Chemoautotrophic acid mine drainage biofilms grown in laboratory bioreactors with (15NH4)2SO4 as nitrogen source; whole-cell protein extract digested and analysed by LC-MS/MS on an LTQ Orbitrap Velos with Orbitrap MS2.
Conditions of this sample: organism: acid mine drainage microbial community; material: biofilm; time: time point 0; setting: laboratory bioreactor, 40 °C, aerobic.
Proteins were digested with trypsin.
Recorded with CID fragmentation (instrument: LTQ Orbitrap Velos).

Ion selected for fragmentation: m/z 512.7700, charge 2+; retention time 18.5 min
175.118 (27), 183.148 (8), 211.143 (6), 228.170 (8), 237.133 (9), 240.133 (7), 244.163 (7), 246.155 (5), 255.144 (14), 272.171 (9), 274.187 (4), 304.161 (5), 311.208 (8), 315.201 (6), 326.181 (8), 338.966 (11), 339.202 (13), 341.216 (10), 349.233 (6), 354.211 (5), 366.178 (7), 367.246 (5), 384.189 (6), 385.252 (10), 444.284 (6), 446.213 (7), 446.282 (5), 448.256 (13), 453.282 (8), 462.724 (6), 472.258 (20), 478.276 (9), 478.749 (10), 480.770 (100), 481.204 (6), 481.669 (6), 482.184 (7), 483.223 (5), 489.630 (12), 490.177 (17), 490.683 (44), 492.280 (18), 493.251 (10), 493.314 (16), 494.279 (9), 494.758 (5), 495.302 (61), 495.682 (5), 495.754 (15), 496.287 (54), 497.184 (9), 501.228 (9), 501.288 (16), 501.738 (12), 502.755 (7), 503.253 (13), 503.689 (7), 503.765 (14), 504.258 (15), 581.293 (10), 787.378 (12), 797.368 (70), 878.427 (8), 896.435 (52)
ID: KVSEVM[Oxidation]TSK
Probability correct: 99%
Other contenders: none
Modifications: oxidation on M6
Molecular formula: C42H77N11O16S
Mass error: -1.6 ppm
Matched intensity: 31%
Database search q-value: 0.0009
Neutral mass: 1023.525 Da
Residues whose order the peaks leave open: V5-S8
Fragment ions: 581.293 (y5), 797.368 (y7), 896.435 (y8), 228.170 (b2), 315.201 (b3), 878.427 (b8), 211.143 (b2-NH3), 480.770 (prec-CH4SO^2), 503.765 (prec-H2O^2), 504.258 (prec-NH3^2)